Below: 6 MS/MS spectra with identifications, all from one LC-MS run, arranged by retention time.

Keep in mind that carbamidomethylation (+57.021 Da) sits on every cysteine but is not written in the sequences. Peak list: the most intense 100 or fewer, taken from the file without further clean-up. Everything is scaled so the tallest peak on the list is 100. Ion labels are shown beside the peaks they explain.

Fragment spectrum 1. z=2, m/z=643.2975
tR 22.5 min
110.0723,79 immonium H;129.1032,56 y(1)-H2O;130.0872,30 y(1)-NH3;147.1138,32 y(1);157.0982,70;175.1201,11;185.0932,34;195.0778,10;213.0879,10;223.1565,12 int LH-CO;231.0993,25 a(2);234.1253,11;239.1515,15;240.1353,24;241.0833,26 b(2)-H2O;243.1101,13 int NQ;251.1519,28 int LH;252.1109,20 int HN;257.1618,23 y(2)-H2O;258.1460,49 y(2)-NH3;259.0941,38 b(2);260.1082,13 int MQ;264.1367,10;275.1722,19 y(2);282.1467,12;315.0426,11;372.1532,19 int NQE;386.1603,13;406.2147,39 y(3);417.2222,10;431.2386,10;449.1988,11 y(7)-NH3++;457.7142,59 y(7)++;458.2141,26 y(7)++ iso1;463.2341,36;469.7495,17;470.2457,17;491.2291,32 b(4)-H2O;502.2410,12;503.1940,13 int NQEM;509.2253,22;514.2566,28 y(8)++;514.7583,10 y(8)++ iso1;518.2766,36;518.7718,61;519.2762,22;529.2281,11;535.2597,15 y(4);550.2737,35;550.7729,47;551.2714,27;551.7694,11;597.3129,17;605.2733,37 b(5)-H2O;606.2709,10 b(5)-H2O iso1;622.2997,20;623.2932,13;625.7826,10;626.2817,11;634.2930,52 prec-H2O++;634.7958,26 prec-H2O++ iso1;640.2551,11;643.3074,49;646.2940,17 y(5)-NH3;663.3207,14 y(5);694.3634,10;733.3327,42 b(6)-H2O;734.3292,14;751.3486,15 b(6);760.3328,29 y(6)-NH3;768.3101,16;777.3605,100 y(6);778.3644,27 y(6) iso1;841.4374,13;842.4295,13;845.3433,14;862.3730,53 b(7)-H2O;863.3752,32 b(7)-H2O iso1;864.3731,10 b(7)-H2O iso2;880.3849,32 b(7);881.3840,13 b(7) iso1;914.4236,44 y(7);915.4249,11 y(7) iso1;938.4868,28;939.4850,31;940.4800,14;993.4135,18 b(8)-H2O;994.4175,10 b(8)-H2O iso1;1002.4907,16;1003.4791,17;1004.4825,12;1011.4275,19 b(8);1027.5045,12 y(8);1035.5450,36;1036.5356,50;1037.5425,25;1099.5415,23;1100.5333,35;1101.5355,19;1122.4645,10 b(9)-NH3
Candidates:
1. EELHNQEMQK [confident]
Error: +2.8 ppm | Share of listed intensity explained: 55% | Organism: Homo sapiens | Order taken from the database: none

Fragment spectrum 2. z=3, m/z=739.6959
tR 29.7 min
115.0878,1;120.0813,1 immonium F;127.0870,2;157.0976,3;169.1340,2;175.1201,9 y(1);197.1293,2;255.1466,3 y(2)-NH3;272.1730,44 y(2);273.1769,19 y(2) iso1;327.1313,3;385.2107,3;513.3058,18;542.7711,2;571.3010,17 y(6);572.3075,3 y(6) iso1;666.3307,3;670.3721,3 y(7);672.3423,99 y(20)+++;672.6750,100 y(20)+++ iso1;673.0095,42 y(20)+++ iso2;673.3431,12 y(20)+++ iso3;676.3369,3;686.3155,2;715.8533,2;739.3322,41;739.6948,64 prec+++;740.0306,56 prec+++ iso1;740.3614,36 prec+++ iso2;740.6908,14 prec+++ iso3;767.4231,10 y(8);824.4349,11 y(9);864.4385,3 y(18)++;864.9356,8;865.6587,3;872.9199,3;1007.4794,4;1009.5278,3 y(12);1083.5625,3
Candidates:
1. SDMRTERFGQGGAGPVGGQGPR [fairly confident]
Error: +6.9 ppm | Share of listed intensity explained: 84% | Organism: Homo sapiens | Order taken from the database: S1-D2, M3-R4, T5-Q10, G11-A13, G17-G20

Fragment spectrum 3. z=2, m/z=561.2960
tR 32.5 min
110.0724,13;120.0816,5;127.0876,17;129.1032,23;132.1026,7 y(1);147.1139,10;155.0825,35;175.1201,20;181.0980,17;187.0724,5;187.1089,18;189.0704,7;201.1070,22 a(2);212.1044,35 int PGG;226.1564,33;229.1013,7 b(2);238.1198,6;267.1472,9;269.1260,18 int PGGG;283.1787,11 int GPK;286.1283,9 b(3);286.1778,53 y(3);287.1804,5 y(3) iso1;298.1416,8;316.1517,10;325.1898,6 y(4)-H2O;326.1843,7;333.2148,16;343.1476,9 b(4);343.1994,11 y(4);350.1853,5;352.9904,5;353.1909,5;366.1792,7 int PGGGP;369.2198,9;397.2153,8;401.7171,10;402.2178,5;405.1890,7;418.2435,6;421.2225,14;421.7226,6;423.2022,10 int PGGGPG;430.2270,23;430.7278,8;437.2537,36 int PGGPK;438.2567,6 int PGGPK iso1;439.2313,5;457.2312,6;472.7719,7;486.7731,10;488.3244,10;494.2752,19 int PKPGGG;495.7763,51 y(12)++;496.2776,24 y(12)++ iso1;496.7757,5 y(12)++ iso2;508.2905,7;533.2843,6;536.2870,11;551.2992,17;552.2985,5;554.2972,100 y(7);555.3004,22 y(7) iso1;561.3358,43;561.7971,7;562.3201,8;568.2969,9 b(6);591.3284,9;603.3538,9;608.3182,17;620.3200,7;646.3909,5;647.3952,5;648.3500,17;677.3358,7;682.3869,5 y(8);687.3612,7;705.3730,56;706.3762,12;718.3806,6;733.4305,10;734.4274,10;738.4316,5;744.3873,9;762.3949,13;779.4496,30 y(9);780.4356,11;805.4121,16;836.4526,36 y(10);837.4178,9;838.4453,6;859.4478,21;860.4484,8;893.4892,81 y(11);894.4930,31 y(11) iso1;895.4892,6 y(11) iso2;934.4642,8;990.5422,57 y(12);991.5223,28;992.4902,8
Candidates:
1. MPGGPKPGGGPGL [confident]
Error: +6.7 ppm | Share of listed intensity explained: 47% | Organism: Homo sapiens | Order taken from the database: P7-G9, P11-G12

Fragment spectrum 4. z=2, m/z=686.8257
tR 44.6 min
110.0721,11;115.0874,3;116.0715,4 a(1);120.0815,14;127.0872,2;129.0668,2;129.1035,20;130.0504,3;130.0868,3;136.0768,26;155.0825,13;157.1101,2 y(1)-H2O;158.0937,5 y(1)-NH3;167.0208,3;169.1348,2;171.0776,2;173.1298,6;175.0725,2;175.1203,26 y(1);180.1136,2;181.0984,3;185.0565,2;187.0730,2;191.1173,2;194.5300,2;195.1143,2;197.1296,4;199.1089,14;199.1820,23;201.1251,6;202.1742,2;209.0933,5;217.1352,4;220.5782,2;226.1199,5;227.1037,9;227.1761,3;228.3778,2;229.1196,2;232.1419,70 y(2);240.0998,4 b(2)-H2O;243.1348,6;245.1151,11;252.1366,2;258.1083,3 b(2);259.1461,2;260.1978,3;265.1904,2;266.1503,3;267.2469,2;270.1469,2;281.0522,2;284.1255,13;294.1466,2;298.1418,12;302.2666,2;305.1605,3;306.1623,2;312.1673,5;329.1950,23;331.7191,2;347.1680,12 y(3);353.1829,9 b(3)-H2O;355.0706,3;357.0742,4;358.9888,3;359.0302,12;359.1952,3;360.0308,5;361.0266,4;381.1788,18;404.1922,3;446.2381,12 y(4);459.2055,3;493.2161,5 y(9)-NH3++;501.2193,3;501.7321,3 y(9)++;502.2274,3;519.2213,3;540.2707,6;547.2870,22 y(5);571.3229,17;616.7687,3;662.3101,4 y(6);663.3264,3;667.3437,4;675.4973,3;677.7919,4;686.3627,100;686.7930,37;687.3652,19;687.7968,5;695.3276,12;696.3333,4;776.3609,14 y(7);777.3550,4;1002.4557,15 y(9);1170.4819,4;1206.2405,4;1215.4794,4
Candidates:
1. [Acetyl]-TNIPENDTVDGR [confident]
Error: +7.4 ppm | Share of listed intensity explained: 26% | Organism: Homo sapiens | Order taken from the database: T1-N2, P4-E5

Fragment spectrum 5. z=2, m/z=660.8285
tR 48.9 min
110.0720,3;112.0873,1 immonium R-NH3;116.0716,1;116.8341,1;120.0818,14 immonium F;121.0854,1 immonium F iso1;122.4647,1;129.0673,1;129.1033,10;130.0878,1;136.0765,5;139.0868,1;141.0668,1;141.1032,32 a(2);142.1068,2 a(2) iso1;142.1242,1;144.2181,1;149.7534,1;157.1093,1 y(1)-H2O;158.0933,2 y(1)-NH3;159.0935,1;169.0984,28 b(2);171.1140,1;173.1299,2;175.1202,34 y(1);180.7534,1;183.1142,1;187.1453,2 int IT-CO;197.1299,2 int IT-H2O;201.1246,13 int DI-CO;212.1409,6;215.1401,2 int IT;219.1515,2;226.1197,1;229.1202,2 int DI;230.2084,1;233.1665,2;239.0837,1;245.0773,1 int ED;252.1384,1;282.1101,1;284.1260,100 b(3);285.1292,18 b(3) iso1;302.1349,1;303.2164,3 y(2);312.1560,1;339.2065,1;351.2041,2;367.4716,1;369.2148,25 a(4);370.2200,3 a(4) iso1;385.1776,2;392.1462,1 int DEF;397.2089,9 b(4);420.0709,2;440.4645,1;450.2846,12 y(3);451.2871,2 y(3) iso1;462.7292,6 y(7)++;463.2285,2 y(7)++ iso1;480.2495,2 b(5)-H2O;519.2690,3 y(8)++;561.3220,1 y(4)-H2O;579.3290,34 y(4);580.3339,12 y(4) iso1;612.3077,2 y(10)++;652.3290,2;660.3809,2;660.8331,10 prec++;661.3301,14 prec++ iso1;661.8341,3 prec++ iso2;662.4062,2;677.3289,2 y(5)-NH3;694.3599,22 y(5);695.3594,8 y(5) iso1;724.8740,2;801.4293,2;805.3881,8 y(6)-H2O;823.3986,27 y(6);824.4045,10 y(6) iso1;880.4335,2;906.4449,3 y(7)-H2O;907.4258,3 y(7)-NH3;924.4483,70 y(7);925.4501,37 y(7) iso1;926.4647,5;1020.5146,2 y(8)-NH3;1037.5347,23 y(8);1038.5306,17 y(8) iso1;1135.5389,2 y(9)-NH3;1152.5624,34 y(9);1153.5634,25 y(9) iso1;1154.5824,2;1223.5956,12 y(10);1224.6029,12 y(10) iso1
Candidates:
1. PADITEDEFKR [confident]
Error: +5.1 ppm | Share of listed intensity explained: 90% | Organism: Homo sapiens | Order taken from the database: none

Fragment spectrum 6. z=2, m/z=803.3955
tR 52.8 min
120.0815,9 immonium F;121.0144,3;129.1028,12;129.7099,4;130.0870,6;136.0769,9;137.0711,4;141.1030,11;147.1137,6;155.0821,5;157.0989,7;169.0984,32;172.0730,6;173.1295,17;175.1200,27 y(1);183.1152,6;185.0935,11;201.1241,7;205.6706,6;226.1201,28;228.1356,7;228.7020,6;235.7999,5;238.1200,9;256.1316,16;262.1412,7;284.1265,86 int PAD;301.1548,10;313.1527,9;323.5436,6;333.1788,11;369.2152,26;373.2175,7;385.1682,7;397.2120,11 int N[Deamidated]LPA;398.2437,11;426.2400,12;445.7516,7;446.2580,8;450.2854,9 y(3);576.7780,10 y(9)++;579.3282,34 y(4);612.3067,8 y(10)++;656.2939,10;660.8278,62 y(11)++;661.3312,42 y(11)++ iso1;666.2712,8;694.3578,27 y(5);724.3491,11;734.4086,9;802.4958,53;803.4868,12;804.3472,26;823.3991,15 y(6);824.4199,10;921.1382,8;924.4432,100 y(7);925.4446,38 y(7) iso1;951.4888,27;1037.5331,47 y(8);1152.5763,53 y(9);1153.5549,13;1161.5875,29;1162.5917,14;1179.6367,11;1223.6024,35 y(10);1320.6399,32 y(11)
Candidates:
1. GN[Deamidated]LPADITEDEFKR [confident]
Error: +5.1 ppm | Share of listed intensity explained: 52% | Organism: Homo sapiens | Order taken from the database: G1-L3, F12-K13

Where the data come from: The sample analysed here came from Homo sapiens. Fragmentation method: HCD.